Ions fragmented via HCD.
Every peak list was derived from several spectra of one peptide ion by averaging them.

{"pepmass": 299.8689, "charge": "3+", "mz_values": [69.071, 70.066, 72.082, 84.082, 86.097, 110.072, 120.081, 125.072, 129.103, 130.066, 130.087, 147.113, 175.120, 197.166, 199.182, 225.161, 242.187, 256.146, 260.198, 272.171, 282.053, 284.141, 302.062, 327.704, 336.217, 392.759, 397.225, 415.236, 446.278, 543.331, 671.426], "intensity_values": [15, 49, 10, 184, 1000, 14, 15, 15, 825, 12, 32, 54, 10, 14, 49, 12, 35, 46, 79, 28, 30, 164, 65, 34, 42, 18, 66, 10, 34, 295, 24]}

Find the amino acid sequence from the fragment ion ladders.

Neutral mass 896.585 Da (precursor m/z 299.8689, 3+).

y ladder, read from the C-terminal end, beginning with water plus a proton (19.018):
y1 147.113: +128.095 = K
y2 260.198: +113.085 = L/I
y3 446.278: +186.080 = W
y4 543.331: +97.053 = P
y5 671.426: +128.095 = K
From the final y ion to the full peptide (MH+): 226.17 = a gap consistent with L/I + L/I

Partial sequence: [226.17]KPWLK. Each L may be isoleucine.

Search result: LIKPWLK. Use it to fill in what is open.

LI accounts for the 226.17 gap (calc. 226.168).
Peptide mass: 896.585 Da (calculated).

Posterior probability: 99%
Explained peaks: 86.10 [imm(L/I)]; 129.10 [y1-H2O]; 543.33 [y4]; 84.08 [imm(K-NH3)]; 284.14 [int PW]; 260.20 [y2]; 397.23 [int PWL]; 147.11 [y1]; 70.07 [imm(P)]; 199.18 [a2]; 256.15 [int PW-CO]; 336.22 [y5(2+)]; 242.19 [y2-H2O]; 446.28 [y3]; 327.70 [y5-NH3(2+)]; 130.09 [y1-NH3]; 272.17 [y4(2+)]; 671.43 [y5]; 392.76 [y6(2+)]